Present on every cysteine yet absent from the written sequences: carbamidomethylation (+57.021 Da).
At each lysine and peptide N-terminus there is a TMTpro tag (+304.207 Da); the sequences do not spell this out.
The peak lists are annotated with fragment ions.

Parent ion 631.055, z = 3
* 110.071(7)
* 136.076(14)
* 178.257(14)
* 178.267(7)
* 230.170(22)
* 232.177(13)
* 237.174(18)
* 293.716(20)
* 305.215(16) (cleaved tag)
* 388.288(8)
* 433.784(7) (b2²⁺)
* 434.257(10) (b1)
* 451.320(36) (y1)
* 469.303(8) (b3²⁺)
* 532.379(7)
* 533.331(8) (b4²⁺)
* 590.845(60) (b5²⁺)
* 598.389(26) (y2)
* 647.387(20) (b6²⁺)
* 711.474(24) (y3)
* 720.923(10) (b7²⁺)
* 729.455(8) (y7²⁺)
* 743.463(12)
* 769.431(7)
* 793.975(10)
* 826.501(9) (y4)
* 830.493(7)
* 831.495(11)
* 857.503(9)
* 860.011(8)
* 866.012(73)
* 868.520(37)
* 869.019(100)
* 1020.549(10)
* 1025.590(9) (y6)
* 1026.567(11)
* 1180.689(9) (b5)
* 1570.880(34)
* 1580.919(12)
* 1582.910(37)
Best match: EKAQDIFK [75%]; or EKAQDLFK [25%]

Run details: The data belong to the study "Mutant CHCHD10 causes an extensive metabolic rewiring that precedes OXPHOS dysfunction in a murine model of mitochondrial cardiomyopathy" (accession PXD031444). The specimen is from Mus musculus. Experimental condition: material: heart. The enzyme used for digestion was trypsin. Spectra were acquired by HCD fragmentation; the instrument was Orbitrap Fusion Lumos.